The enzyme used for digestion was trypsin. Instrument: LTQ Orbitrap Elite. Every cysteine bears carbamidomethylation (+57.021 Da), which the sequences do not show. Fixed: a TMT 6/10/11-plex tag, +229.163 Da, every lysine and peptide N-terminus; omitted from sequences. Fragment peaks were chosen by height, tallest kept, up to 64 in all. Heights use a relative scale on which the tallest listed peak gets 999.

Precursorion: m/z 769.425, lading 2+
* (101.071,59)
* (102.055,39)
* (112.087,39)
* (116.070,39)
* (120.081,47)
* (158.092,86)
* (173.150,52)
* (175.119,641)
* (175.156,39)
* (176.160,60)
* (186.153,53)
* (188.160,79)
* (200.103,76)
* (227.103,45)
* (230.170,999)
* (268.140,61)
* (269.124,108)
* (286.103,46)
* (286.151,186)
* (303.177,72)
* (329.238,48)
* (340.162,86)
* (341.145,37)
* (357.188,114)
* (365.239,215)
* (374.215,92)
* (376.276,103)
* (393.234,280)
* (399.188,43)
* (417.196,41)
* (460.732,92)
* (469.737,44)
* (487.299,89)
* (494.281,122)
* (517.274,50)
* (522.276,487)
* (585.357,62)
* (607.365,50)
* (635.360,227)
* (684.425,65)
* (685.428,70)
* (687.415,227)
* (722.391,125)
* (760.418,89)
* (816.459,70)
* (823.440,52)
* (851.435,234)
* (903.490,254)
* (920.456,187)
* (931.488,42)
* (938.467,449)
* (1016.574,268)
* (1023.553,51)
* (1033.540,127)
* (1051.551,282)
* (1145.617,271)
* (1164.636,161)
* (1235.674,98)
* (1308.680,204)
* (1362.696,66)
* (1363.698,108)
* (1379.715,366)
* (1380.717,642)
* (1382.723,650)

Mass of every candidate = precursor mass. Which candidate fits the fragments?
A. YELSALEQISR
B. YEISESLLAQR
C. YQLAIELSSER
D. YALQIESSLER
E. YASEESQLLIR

B, peptide YEISESLLAQR. Looking at matched b and y ions, we get 9 for A, 18 for B, 3 for C, 3 for D and 5 for E.

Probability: 99%
Fragment assignments:
* 175.119 = y1
* 303.177 = y2
* 374.215 = y3
* 487.299 = y4
* 687.415 = y6
* 816.459 = y7
* 903.490 = y8
* 1016.574 = y9
* 1145.617 = y10
* 393.234 = b1
* 522.276 = b2
* 635.360 = b3
* 722.391 = b4
* 851.435 = b5
* 938.467 = b6
* 1051.551 = b7
* 1164.636 = b8
* 1235.674 = b9
* 158.092 = y1-NH3
* 286.151 = y2-NH3
* 357.188 = y3-NH3
* 920.456 = b6-H2O
* 1033.540 = b7-H2O
* 365.239 = a1
* 494.281 = a2
* 607.365 = a3
* 823.440 = a5
* 1023.553 = a7
* 760.418 = precursor-H2O(2+)
* 200.103 = int AQ
* 417.196 = int ISES
* 101.071 = immonium Q
* 102.055 = immonium E
* 112.087 = immonium R-NH3
* 230.170 = intact tag